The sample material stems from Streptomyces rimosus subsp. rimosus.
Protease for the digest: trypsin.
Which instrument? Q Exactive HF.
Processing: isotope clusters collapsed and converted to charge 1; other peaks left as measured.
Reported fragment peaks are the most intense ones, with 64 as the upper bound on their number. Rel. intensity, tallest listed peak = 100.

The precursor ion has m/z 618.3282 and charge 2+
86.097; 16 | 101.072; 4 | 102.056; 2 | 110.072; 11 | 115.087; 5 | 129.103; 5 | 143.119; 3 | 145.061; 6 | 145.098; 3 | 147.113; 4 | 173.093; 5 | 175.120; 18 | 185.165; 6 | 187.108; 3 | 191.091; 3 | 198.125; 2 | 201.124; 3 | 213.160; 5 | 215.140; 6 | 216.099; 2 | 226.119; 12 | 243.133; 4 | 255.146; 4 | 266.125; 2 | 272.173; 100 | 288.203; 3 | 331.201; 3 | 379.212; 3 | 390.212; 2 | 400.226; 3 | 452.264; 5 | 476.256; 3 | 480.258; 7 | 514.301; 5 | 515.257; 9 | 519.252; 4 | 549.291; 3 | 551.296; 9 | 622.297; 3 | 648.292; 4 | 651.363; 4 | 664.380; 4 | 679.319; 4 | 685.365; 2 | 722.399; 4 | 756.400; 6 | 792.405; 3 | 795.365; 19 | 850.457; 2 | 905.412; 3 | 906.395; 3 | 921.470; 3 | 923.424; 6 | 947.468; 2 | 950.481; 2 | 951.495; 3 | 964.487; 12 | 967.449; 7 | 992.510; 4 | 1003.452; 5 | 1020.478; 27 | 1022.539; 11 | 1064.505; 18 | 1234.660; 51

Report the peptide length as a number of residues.
The peptide is 12 residues long.

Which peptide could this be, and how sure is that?
TALGHALANDPR
Chance of being right: 99%

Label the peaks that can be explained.
175.120 y1 +R, 272.173 y2 +P, 685.365 y6, 756.400 y7 +A, 950.481 y9 +GH, 173.093 b2 +TA, 480.258 b5 +LGH, 551.296 b6 +A, 664.380 b7 +L, 964.487 b10 +AND, 255.146 y2-NH3, 947.468 b10-NH3, 145.098 a2, 452.264 a5, 266.125 internal-GHA, 379.212 internal-ALGH, 86.097 Imm-L/I, 110.072 Imm-H

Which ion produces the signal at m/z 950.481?
You are looking at y9 at m/z 950.481, which corresponds to the last 9 residues (GHALANDPR), charge 1+.

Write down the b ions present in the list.
b2, b5, b6, b7 and b10.

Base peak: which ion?
For m/z 272.173, the assignment is y2: the last 2 residues (PR), charge 1+.

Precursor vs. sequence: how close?
Error in ppm: 0.0 (calculated m/z 618.3282).